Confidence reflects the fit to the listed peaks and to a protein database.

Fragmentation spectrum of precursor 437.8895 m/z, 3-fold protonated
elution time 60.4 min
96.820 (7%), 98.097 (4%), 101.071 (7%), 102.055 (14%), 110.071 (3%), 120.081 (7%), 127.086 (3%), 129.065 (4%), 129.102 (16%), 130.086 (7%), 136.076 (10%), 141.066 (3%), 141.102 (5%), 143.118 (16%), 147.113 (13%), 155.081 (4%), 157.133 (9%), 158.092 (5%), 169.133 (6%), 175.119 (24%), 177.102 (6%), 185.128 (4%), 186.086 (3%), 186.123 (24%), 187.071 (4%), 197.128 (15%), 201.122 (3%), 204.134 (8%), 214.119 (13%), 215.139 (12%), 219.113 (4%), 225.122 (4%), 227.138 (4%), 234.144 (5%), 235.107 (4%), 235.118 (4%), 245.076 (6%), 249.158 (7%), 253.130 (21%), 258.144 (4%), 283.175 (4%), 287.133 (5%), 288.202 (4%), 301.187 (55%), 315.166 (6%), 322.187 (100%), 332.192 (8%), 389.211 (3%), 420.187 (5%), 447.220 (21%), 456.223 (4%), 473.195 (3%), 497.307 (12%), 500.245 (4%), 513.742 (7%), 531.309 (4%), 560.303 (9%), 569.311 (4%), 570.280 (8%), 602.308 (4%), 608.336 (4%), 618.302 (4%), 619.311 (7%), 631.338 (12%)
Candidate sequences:
1. (+57.02)-GVTGQADEPVPGK (0.70)
Marked peaks:
96.820 (7%) none, 98.097 (4%) none, 101.071 (7%) imm Q, 102.055 (14%) imm E, 110.071 (3%) none, 120.081 (7%) none, 127.086 (3%) none, 129.065 (4%) none, 129.102 (16%) y1-H2O, 130.086 (7%) y1-NH3, 136.076 (10%) none, 141.066 (3%) none, 141.102 (5%) none, 143.118 (16%) none, 147.113 (13%) y1, 155.081 (4%) none, 157.133 (9%) none, 158.092 (5%) none, 169.133 (6%) none, 175.119 (24%) none, 177.102 (6%) none, 185.128 (4%) none, 186.086 (3%) none, 186.123 (24%) a2, 187.071 (4%) none, 197.128 (15%) none, 201.122 (3%) none, 204.134 (8%) y2, 214.119 (13%) b2, 215.139 (12%) none, 219.113 (4%) none, 225.122 (4%) none, 227.138 (4%) none, 234.144 (5%) none, 235.107 (4%) none, 235.118 (4%) none, 245.076 (6%) none, 249.158 (7%) y5++, 253.130 (21%) none, 258.144 (4%) VTG internal, 283.175 (4%) y3-H2O, 287.133 (5%) TGQ internal, 288.202 (4%) none, 301.187 (55%) y3, 315.166 (6%) b3, 322.187 (100%) none, 332.192 (8%) none, 389.211 (3%) none, 420.187 (5%) none, 447.220 (21%) none, 456.223 (4%) none, 473.195 (3%) none, 497.307 (12%) y5, 500.245 (4%) b5, 513.742 (7%) none, 531.309 (4%) none, 560.303 (9%) none, 569.311 (4%) none, 570.280 (8%) none, 602.308 (4%) none, 608.336 (4%) y6-H2O, 618.302 (4%) none, 619.311 (7%) none, 631.338 (12%) none

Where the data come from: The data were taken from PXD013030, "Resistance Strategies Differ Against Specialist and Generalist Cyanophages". Sample conditions: organism: Synechococcus; treatment: uninfected. Enzyme: trypsin. Spectra were acquired by HCD fragmentation; the instrument was Q Exactive.